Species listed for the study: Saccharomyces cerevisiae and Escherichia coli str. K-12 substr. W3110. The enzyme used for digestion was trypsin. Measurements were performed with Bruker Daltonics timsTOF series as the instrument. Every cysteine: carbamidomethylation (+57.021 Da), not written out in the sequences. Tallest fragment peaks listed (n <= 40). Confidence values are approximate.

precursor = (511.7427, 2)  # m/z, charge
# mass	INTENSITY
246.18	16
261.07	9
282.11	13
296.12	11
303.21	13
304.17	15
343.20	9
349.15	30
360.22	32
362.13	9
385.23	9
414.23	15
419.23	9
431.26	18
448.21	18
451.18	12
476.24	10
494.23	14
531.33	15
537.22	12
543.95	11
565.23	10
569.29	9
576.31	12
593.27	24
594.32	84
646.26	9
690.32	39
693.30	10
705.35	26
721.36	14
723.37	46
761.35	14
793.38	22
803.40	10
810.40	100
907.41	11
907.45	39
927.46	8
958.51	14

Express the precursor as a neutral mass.
Computed: 1021.471 Da. Method: (m/z − 1.00728) × 2.

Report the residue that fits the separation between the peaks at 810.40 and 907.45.
The separation is 97.05, consistent with proline (P) at residue mass 97.05.

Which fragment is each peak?
y2 246.18 | b3-18 282.11 | y3-17 343.20 | int YAN 349.15 | y3 360.22 | y4-17 414.23 | y4 431.26 | int SEYA 451.18 | y5 594.32 | y7 810.40 | y8 907.45

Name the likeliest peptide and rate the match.
DPSEYANVK (confidence 0.99)

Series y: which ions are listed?
y2, y3, y4, y5, y7 and y8.